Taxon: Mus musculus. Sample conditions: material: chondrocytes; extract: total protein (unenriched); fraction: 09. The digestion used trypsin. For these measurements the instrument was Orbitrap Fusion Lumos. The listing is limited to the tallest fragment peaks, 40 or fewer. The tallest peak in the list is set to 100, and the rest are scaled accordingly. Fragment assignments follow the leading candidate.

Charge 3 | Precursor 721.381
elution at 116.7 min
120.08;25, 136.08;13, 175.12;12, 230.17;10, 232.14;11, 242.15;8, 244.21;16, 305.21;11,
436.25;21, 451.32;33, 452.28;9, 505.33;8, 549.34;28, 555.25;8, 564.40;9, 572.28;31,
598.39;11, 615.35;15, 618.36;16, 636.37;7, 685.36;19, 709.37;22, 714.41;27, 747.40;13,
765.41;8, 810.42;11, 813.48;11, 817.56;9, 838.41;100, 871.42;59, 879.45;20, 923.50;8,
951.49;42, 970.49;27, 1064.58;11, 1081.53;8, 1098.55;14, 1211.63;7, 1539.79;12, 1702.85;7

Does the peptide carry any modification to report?
Yes, this peptide carries a TMTpro tag on the N-terminus and carbamidomethylation on C3.

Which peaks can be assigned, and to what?
175.12 is y_1+ +R, 232.14 is y_2+ +G, 572.28 is y_5+ +PNE, 685.36 is y_6+ +L, 871.42 is y_8+ +GE, 970.49 is y_9+ +V, 1098.55 is y_10+ +Q, 1211.63 is y_11+ +L, 436.25 is b_1+ +[TMTpro]-M, 549.34 is b_2+ +L, 709.37 is b_3+ +C[Carbamidomethyl], 838.41 is b_4+ +E, 951.49 is b_5+ +I, 1064.58 is b_6+ +L, 555.25 is y_5-NH3+, 1081.53 is y_10-NH3+, 810.42 is a_4+, 923.50 is a_5+, 242.15 is internal LQ, 305.21 is intact tag

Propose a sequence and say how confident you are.
[TMTpro]-MLC[Carbamidomethyl]EILQVGELPNEGR
Probability: 0.99

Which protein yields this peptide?
Engulfment and cell motility protein 2 (Elmo2, Q8BHL5), residues 428 to 443.

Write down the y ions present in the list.
y1, y2, y5, y6, y8, y9, y10 and y11.

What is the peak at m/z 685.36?
Peak at m/z 685.36, assigned y_6+: the last 6 residues (LPNEGR), charge 1+.